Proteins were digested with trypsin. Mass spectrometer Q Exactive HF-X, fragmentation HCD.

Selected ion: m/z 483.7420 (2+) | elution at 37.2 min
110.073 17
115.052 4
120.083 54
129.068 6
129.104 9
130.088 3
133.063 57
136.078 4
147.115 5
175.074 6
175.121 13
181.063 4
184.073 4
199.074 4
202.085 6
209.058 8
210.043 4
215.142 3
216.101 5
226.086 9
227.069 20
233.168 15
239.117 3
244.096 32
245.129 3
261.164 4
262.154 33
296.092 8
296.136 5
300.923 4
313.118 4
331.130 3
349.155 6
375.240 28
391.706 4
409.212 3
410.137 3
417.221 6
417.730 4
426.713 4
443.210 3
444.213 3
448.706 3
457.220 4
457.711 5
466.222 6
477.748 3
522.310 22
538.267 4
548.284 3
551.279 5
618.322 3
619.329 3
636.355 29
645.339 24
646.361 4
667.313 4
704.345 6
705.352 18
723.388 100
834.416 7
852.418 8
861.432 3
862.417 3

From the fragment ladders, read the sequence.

Taking the precursor at m/z 483.7420 with its charge of 2+, we get a neutral mass of 965.469 Da.

Starting from water plus a proton (19.018), the y series reads from the C-terminus:
y1 175.121: +156.103 = R
y2 262.154: +87.033 = S
y3 375.240: +113.086 = L/I
y4 522.310: +147.070 = F
y5 636.355: +114.045 = N
y6 723.388: +87.033 = S
From the last y ion up to MH+: 243.09 = a gap (could be D + Q, or E + N, or G + W, in either order)

From a start of one proton (1.007), the b ions read from the N-terminal end:
b2 244.096: +243.089 = a gap (could be D + Q, or E + N, or G + W, in either order)
b3 331.130: +87.034 = S

These singly charged ions give only part of the sequence: [243.089 Da]SNFLSR. I and L are not distinguished.

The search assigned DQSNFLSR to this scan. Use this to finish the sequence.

243.089: DQ, 243.086 by calculation
The whole peptide comes to 965.457 Da, against 965.469 measured.

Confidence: very strong
Labelled peaks:
723.388	y6
120.083	immonium F
262.154	y2
244.096	b2
636.355	y5
375.240	y3
522.310	y4
227.069	b2-NH3
233.168	FL-CO internal
175.121	y1
226.086	b2-H2O
834.416	y7-NH3
417.221	y7-H2O++
202.085	SN internal
349.155	SNF internal
216.101	a2
184.073	SN-H2O internal
313.118	b3-H2O
261.164	FL internal
245.129	y2-NH3
619.329	y5-NH3
331.130	b3